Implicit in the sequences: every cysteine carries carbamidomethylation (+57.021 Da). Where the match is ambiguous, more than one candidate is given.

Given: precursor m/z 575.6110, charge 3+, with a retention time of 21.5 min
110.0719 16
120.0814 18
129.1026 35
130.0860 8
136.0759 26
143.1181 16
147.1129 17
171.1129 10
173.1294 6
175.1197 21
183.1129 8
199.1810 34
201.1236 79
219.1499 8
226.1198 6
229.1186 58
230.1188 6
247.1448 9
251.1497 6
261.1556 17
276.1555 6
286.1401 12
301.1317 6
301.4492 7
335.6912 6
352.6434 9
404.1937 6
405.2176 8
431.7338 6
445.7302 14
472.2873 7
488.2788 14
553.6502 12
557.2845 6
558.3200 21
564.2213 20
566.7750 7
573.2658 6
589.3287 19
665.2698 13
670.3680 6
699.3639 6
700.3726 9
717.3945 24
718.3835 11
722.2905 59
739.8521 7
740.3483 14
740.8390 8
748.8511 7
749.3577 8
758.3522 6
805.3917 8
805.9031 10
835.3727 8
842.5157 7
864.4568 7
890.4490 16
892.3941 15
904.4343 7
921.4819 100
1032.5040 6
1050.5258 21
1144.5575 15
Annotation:
* 110.0719 = imm H
* 136.0759 = imm Y
* 175.1197 = y1
* 335.6912 = b5^2
* 352.6434 = y6-H2O^2
* 404.1937 = y3
* 405.2176 = int LQY
* 445.7302 = b7^2
* 564.2213 = y4
* 665.2698 = y5
* 670.3680 = b5
* 722.2905 = y6
* 835.3727 = y7
* 890.4490 = b7
* 892.3941 = y8
Peptide: KYHLQYGIGTCNDR
Certainty: firm
Modifications: only the fixed ones
Theoretical neutral mass: 1723.8100 Da
Precursor error: +0.7 ppm
Intensity explained: 24%
Cleavages seen: 8 of 13
Taxon: Danio rerio
Neutral mass: 1723.811 Da
Order not shown by the fragments: K1-Q5, N12-D13

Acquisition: Sample origin: Danio rerio. Experimental condition: material: gastrointestinal tract. Digest: trypsin. Mass spectrometer Q Exactive HF, fragmentation HCD.